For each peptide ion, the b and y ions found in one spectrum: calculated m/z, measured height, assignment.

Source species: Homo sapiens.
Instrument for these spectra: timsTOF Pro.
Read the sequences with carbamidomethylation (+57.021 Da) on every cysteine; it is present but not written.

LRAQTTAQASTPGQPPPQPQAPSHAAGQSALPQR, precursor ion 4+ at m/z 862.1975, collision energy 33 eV
671.383: 0.49 "y6"
706.368: 0.64 "b14^2+"
920.974: 1.00 "y18^2+"
941.516: 0.39 "b9"
1018.027: 0.26 "y20^2+"
1159.093: 0.50 "y23^2+"

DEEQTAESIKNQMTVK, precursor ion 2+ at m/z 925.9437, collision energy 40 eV
502.178: 0.54 "b4"
603.226: 0.75 "b5"
674.263: 0.74 "b6"
720.371: 1.00 "y6"
848.466: 0.72 "y7"
1131.516: 0.89 "b10"

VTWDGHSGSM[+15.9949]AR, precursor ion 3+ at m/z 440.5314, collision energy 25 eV
381.172: 0.56 "y7^2+"
409.682: 0.27 "y8^2+"
467.196: 0.67 "y9^2+"
537.245: 0.38 "y5"
560.235: 0.42 "y10^2+"
610.759: 1.00 "y11^2+"
624.277: 0.65 "y6"
761.336: 0.30 "y7"
818.357: 0.13 "y8"
840.363: 0.37 "b8"
933.384: 0.38 "y9"

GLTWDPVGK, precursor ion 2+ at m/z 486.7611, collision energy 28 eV
272.160: 0.83 "b3"
303.203: 0.95 "y3"
400.255: 1.00 "y4"
515.282: 0.71 "y5"
701.362: 0.50 "y6"
802.409: 0.25 "y7"

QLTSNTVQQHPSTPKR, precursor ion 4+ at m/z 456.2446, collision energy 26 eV
343.198: 0.56 "b3"
400.267: 0.20 "y3"
501.314: 0.81 "y4"
588.346: 0.50 "y5"
639.849: 1.00 "y11^2+"
685.399: 0.80 "y6"
950.517: 0.36 "y8"

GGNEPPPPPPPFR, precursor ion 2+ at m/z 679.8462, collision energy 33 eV
613.346: 0.61 "y5"
649.294: 1.00 "b7"
710.398: 0.43 "y6"
807.451: 0.63 "y7"
904.504: 0.63 "y8"
940.452: 0.53 "b10"
1001.557: 0.75 "y9"

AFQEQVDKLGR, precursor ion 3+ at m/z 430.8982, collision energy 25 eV
344.211: 0.58 "y6^2+"
345.224: 1.00 "y3"
472.762: 0.87 "y8^2+"
473.319: 0.59 "y4"
588.346: 0.46 "y5"
687.415: 0.31 "y6"